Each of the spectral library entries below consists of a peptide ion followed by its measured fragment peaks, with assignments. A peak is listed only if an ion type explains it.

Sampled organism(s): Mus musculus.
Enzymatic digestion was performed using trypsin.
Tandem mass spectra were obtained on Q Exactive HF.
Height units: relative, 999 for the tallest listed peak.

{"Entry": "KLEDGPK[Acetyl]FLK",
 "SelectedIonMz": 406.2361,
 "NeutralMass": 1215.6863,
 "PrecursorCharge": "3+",
 "MZ": [86.097, 120.081, 126.092, 129.102, 130.086, 147.113, 242.186, 260.197, 290.186, 318.179, 337.717, 371.230, 415.236, 486.250, 543.275, 577.371],
 "relInt": [486, 795, 999, 841, 441, 814, 132, 259, 178, 183, 118, 95, 120, 134, 129, 325],
 "ion": ["imm L/I", "imm F", "imm K(ac)-NH3", "y1-H2O+", "y1-NH3+", "y1+", "b2+", "y2+", "int K[Acetyl]F-CO", "int K[Acetyl]F", "y5++", "b3+", "int PK[Acetyl]F", "b4+", "b5+", "y4+"]}
Estimated confidence: 99%

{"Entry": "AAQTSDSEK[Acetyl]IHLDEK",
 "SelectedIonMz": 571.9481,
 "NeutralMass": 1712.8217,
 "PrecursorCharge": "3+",
 "MZ": [126.091, 129.102, 130.086, 143.082, 147.113, 175.071, 203.066, 258.145, 276.156, 391.184, 504.269, 641.328, 722.356, 924.518],
 "relInt": [451, 450, 214, 295, 307, 195, 209, 999, 570, 235, 475, 481, 209, 175],
 "ion": ["imm K(ac)-NH3", "y1-H2O+", "y1-NH3+", "b2+", "y1+", "int SD-CO", "int SD", "y2-H2O+", "y2+", "y3+", "y4+", "y5+", "y12++", "y7+"]}
Estimated confidence: 99%

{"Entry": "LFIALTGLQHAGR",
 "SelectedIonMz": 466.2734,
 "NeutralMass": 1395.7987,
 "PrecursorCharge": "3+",
 "MZ": [120.081, 157.133, 185.129, 233.163, 261.160, 420.229, 440.235, 568.294, 738.402, 839.445, 952.536],
 "relInt": [999, 214, 182, 670, 302, 305, 190, 214, 310, 324, 148],
 "ion": ["imm F", "int IA-CO", "int IA", "a2+", "b2+", "y8++", "y4+", "y5+", "y7+", "y8+", "y9+"]}
Estimated confidence: 99%